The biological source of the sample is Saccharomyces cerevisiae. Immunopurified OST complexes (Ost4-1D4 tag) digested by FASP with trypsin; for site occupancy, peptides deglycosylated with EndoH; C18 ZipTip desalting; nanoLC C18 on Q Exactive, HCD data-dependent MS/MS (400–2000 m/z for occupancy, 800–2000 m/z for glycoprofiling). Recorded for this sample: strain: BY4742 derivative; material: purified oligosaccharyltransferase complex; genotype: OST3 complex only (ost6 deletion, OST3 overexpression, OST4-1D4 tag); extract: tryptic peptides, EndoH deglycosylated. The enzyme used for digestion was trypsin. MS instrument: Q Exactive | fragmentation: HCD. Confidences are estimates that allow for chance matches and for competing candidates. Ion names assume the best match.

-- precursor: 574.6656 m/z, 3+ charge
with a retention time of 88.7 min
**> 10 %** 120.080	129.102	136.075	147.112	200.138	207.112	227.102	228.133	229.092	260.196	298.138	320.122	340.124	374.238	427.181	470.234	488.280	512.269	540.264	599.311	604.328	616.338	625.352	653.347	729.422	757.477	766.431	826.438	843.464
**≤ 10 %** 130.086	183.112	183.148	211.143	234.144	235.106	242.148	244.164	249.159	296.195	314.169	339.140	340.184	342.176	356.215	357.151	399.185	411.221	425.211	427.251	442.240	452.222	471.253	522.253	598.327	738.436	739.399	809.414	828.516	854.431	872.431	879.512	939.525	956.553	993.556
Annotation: 147.112 y1, 260.196 y2, 374.238 y3, 488.280 y4, 616.338 y5, 729.422 y6, 843.464 y7, 956.553 y8, 211.143 b2, 340.184 b3, 411.221 b4, 540.264 b5, 653.347 b6, 766.431 b7, 879.512 b8, 993.556 b9, 129.102 y1-H2O, 130.086 y1-NH3, 471.253 y4-NH3, 599.311 y5-NH3, 826.438 y7-NH3, 939.525 y8-NH3, 522.253 b5-H2O, 183.148 a2, 512.269 a5, 625.352 a6, 738.436 a7, 200.138 int(LN-CO), 227.102 int(PE), 228.133 int(LN), 229.092 int(NN), 242.148 int(IQ), 298.138 int(PEA), 314.169 int(AEI), 342.176 int(NNI), 356.215 int(EIL), 357.151 int(QNN), 427.181 int(PEAE), 427.251 int(AEIL), 470.234 int(NIQN)
Proposed peptide: IPEAEILLNIQNNIK
Probability: 0.99
Modifications: none; Elemental formula: C77H132N20O24; Monoisotopic mass: 1720.9723 Da; Precursor mass error: +1.5 ppm; Explained intensity: 79%; Bonds covered: 13 of 14; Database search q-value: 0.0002; Source protein: Nucleoporin NUP159 (NUP159, P40477); Protein positions: 1263-1277; Precursor neutral mass: 1720.975 Da; Residues the ladder does not order: I1-P2